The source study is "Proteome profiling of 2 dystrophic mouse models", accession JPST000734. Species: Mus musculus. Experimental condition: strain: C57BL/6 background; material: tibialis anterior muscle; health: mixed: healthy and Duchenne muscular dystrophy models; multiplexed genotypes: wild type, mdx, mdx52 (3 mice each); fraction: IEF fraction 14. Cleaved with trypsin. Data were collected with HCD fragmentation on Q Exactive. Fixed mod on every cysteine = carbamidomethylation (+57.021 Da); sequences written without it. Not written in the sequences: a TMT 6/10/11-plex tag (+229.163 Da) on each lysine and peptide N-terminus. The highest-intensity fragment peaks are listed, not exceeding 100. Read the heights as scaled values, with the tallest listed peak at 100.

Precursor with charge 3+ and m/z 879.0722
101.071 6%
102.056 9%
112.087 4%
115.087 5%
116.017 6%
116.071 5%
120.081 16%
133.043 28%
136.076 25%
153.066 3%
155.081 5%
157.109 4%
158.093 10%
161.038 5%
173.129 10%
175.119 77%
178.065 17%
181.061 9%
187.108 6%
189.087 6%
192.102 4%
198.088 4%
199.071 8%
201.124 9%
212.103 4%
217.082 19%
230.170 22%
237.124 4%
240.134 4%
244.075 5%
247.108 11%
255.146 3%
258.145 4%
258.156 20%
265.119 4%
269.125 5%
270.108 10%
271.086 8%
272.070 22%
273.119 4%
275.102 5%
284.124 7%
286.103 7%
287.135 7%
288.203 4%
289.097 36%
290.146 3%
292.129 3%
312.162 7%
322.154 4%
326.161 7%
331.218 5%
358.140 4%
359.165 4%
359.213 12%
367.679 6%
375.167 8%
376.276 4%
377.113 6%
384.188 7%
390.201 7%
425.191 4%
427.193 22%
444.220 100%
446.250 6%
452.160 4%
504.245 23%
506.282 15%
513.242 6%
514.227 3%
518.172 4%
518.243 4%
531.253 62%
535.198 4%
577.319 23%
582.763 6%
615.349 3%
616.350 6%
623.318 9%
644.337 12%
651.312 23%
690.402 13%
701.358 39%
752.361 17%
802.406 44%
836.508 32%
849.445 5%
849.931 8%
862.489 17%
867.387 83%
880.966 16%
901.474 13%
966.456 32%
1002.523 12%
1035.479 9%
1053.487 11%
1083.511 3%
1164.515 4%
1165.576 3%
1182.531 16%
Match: CNFTDVSECQYTVTGLSPGDR (confidence 0.99)
Molecular formula: C107[13C]4H172N29[15N]O40S2
Theoretical neutral mass: 2634.1893 Da
Precursor error: +2.1 ppm
Intensity explained: 70%
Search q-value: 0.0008
Taxon: Mus musculus
Precursor neutral mass: 2634.195 Da
Residues the ladder does not order: C9-Q10, P18-G19
Peak labels: [(101.071, "Imm-Q"), (102.056, "Imm-E"), (112.087, "Imm-R-NH3"), (120.081, "Imm-F"), (133.043, "Imm-C(cam)"), (136.076, "Imm-Y"), (155.081, "int(PG)"), (157.109, "y1-H2O"), (158.093, "y1-NH3"), (173.129, "int(TV-CO)"), (175.119, "y1"), (187.108, "int(VS)"), (189.087, "int(TD-CO)"), (199.071, "int(TD-H2O)"), (201.124, "int(TV)"), (217.082, "int(TD)"), (230.170, "cleaved tag"), (237.124, "int(YT-CO)"), (240.134, "int(VTG-H2O)"), (247.108, "int(YT-H2O)"), (258.145, "int(VTG)"), (265.119, "int(YT)"), (270.108, "int(PGD)"), (273.119, "y2-NH3"), (289.097, "int(CQ)"), (290.146, "y2"), (292.129, "int(QY)"), (377.113, "int(SEC)"), (390.201, "b1"), (427.193, "y4-NH3"), (444.220, "y4"), (452.160, "int(CQY)"), (504.245, "b2"), (513.242, "y5-H2O"), (514.227, "y5-NH3"), (531.253, "y5"), (623.318, "a3"), (644.337, "y6"), (651.312, "b3"), (701.358, "y7"), (752.361, "b4"), (802.406, "y8"), (867.387, "b5"), (901.474, "y9"), (966.456, "b6"), (1002.523, "y10"), (1035.479, "b7-H2O"), (1053.487, "b7"), (1164.515, "b8-H2O"), (1165.576, "y11"), (1182.531, "b8")]